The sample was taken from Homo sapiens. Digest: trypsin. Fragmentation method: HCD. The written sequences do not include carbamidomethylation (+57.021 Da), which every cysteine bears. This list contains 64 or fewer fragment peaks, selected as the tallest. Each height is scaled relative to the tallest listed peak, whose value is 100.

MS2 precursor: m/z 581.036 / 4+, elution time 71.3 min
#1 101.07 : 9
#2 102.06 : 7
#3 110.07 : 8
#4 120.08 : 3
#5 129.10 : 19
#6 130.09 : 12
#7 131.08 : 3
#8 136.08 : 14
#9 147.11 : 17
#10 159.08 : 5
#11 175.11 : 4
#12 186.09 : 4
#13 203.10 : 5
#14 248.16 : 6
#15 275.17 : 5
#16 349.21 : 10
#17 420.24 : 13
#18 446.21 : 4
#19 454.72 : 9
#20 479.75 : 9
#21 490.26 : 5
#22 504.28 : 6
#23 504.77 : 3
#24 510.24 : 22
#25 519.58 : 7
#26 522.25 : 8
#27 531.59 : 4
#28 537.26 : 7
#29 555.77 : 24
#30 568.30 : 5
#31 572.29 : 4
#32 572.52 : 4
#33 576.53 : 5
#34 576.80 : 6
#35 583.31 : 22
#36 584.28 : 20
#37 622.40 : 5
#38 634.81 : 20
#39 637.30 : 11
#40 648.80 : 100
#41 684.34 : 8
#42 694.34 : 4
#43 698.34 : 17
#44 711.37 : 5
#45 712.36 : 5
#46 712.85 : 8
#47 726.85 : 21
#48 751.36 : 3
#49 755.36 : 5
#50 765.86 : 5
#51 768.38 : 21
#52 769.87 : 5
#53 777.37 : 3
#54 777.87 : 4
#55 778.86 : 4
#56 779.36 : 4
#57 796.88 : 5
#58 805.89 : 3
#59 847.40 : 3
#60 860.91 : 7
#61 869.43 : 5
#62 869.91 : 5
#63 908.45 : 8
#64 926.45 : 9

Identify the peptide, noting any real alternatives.
RYTMSRSLDGEVGTGQYATTK - 99%

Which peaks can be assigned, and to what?
101.07  immonium Q
102.06  immonium E
129.10  y1-H2O
130.09  y1-NH3
131.08  internal GT-CO
136.08  immonium Y
147.11  y1
159.08  internal GT
175.11  y3++
186.09  internal GQ
203.10  internal TT
248.16  y2
349.21  y3
420.24  y4
454.72  y9-H2O++
555.77  b9++
576.53  prec-H2O++++
583.31  y5
584.28  b10++
648.80  b11++
694.34  y6-NH3
698.34  b12++
711.37  y6
726.85  b13++
751.36  y7-NH3
755.36  y15-NH3++
768.38  y7
777.37  b14++
777.87  b14++ M+1
796.88  b15-H2O++
805.89  b15++
860.91  b16-H2O++
869.43  y8
869.91  b16++
908.45  y9-H2O
926.45  y9

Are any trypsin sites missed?
Yes, 2; the enzyme did not cut after R1 and R6.

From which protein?
Band 4.1-like protein 3 (EPB41L3, Q9Y2J2), residues 437 to 457.

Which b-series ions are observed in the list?
b9, b10, b11, b12, b13, b14, b15 and b16.

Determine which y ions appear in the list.
y1, y2, y3, y4, y5, y6, y7, y8 and y9.